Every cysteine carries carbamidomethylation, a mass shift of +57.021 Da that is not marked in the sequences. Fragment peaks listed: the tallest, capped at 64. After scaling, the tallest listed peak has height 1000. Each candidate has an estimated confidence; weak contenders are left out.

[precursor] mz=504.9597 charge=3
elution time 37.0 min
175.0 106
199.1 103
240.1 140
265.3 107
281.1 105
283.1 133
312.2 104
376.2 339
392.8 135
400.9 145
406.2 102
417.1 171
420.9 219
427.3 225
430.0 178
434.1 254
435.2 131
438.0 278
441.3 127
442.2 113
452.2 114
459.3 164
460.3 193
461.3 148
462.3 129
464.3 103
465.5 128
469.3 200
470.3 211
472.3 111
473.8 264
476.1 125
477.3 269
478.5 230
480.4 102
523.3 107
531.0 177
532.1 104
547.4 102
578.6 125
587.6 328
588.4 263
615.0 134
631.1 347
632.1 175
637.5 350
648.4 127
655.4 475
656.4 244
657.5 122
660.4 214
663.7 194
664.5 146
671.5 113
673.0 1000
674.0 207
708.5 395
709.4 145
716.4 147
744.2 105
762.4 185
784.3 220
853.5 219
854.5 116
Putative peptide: PAAVIAHPTPALAQR
Reliability: secure, 99%
Monoisotopic mass: 1511.8572 Da
Mass error: +0.0 ppm
Explained intensity: 36%
Cleavages seen: 9 of 14
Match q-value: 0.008
Protein match: MSP domain-containing protein (TCDM_05502, V5AYR4)
Species: Trypanosoma cruzi
Measured neutral mass: 1511.857 Da
Residues the ladder does not order: P8-T9, P10-Q14
Marked peaks:
175.0,y1
655.4,y6
853.5,y8
427.3,y8++
587.6,y11++
637.5,y12++
673.0,y13++
708.5,y14++
240.1,b3
452.2,b5
523.3,b6
660.4,b7
430.0,b9++
469.3,y4-H2O or b10-H2O++
656.4,y6 M+1
854.5,y8 M+1

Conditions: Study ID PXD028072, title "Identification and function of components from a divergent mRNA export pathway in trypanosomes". Sample from Trypanosoma cruzi Dm28c. Recorded for this sample: strain: Dm28c; genotype: wild type. Cleaved with trypsin. Data were collected on LTQ Orbitrap XL ETD. Fragment m/z values are accurate only to about 0.5.